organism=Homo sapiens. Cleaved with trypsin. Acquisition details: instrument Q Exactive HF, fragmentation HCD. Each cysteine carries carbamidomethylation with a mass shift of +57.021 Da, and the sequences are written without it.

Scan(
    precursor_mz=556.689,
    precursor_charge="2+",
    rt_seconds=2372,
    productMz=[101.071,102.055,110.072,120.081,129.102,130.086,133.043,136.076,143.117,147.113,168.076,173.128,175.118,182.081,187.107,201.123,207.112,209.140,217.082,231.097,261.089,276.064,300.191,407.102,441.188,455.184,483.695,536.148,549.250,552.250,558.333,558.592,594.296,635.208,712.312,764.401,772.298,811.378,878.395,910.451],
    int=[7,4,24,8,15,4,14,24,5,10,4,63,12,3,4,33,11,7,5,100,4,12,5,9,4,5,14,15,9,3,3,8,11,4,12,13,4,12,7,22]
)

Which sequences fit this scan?
CDMEVSCPD (confidence 98%)

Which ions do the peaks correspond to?
y2: 231.097
b4: 536.148
a1: 133.043
b2: 276.064
b3: 407.102
E immonium: 102.055
b5: 635.208

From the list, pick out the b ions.
b2, b3, b4 and b5.

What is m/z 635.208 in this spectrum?
The peak at m/z 635.208 comes from b5, that is, the first 5 residues (CDMEV), charge 1+.